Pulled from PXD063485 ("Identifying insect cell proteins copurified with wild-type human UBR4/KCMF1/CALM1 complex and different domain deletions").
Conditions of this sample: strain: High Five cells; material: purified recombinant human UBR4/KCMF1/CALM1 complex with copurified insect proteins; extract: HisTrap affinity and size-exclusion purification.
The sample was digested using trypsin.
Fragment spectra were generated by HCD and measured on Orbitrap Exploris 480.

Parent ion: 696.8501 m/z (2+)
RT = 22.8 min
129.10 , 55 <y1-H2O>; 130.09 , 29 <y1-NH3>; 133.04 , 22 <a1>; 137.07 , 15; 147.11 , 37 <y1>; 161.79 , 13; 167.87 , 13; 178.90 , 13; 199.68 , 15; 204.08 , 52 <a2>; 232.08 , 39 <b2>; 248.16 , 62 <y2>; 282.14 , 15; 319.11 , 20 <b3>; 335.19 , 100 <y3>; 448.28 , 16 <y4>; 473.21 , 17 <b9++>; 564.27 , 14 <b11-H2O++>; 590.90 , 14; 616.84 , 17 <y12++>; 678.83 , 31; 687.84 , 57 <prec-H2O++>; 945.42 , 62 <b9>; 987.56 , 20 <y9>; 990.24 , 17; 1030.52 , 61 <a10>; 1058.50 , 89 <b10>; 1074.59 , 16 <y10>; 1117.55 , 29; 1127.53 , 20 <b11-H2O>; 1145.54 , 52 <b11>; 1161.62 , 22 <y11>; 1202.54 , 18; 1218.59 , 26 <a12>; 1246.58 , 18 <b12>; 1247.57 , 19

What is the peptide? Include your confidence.
1. C[Carbamidomethyl]ASSPRTNALSTK: 0.99